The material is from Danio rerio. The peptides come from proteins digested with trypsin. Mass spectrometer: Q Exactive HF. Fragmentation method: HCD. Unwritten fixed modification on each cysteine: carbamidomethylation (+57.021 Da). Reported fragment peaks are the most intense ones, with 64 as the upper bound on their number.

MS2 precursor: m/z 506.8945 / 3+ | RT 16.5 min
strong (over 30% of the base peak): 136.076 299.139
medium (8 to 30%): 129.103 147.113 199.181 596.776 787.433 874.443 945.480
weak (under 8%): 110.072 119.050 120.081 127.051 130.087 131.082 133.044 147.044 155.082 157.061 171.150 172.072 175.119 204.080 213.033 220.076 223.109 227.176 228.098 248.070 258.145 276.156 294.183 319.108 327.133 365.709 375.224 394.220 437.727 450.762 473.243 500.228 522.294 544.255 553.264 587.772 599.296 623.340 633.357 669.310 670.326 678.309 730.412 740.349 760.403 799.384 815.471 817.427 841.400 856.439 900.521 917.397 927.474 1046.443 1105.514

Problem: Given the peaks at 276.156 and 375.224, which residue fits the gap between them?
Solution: Spacing 99.068 -> valine (V), residue mass 99.068.

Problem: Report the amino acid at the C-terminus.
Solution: The residue is lysine (K).

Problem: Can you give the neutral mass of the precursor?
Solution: Neutral mass: 1517.662 Da; formula: (m/z − 1.00728) × 3.

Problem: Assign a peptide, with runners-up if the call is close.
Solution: YYSCAGGHTFVEK (prob. 0.99)

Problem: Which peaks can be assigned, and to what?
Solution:
y1 +K	147.113
y2 +E	276.156
y3 +V	375.224
y4 +F	522.294
y5 +T	623.340
y6 +H	760.403
y7 +G	817.427
y8 +G	874.443
y8²⁺	437.727
y9 +A	945.480
y9²⁺	473.243
y10 +C	1105.514
y10²⁺	553.264
y11²⁺ +S	596.776
y12²⁺ +Y	678.309
b2 +YY	327.133
y1-H2O	129.103
y1-NH3	130.087
y2-H2O	258.145
y8-H2O	856.439
y9-H2O	927.474
y10-H2O²⁺	544.255
y11-H2O²⁺	587.772
y12-H2O²⁺	669.310
a2	299.139
internal SC-CO	220.076
internal SC	248.070
internal SCA	319.108
immonium H	110.072
immonium F	120.081
immonium C(cam)	133.044
immonium Y	136.076

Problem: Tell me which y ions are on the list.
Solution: y1, y2, y3, y4, y5, y6, y7, y8, y9, y10, y11 and y12.

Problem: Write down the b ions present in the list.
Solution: b2.